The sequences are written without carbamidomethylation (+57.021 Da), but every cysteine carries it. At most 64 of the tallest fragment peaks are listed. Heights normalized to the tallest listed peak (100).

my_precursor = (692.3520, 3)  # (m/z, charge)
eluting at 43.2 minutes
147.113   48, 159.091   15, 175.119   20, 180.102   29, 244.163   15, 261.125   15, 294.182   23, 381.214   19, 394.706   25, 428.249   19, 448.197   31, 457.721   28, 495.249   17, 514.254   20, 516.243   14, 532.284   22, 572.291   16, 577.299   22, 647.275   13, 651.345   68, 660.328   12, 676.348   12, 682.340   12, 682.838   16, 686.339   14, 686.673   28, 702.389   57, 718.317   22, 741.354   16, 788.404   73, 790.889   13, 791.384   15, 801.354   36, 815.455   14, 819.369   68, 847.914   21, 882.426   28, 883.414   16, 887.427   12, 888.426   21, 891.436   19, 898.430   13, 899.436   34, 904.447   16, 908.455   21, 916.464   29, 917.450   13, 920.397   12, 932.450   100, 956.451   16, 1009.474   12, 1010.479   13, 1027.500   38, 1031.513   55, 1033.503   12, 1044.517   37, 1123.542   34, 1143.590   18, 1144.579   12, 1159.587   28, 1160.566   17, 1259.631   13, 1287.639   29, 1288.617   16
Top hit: TREEMATLVQQHGVNSFK
Est. probability: 0.99
Competing matches: n/a
Modified residues: none
Formula: C88H143N27O29S
Monoisotopic mass: 2074.0266 Da
Error: +3.7 ppm
Intensity explained: 66%
Bond coverage: 14 of 17
Order not shown by the fragments: T1-E4
Matched peaks: 147.113: y1; 294.182: y2; 381.214: y3; 394.706: y7²⁺; 457.721: b8-H2O²⁺; 495.249: y4; 514.254: y9-NH3²⁺; 516.243: b4; 572.291: y10²⁺; 577.299: y5-NH3; 647.275: b5; 651.345: y6; 686.339: precursor-H2O³⁺; 686.673: precursor-NH3³⁺; 718.317: b6; 741.354: b13²⁺; 788.404: y7; 790.889: b14²⁺; 791.384: b14²⁺ isotope; 801.354: b7-H2O; 819.369: b7; 847.914: b15²⁺; 882.426: b16-H2O²⁺; 891.436: b16²⁺; 899.436: y8-NH3; 916.464: y8; 932.450: b8; 956.451: b17-NH3²⁺; 1027.500: y9-NH3; 1031.513: b9; 1044.517: y9; 1143.590: y10; 1159.587: b10; 1287.639: b11

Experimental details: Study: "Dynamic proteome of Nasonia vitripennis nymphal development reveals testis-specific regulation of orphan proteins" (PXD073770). Sampled organism(s): Nasonia vitripennis. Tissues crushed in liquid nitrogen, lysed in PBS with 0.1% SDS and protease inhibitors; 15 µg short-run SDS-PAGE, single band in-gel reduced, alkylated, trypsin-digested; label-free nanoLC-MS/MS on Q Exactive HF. Digestion of the proteins employed trypsin. The instrument used was Q Exactive HF.